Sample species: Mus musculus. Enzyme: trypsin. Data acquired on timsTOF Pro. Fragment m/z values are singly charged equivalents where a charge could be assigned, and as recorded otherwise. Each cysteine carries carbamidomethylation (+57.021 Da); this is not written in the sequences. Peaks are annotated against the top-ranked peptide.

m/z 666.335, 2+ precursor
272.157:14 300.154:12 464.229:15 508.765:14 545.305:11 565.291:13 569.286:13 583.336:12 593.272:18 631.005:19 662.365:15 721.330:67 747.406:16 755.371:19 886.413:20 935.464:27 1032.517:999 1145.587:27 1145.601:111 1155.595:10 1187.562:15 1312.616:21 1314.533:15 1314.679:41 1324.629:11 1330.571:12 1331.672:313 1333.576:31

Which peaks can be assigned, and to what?
y3: 464.229
y5: 721.330
y6: 935.464
y7: 1032.517
y8: 1145.601
b3: 300.154
a3: 272.157
int(PK(+86.04)EQW): 755.371
int(PK(+86.04)EQWM): 886.413

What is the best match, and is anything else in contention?
GEIPK(+86.04)EQWMK (confidence 90%)

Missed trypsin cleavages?
None present.

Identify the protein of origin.
Angiotensin-converting enzyme 2 (Ace2, Q8R0I0), residues 466 to 475.

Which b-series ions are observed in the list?
b3.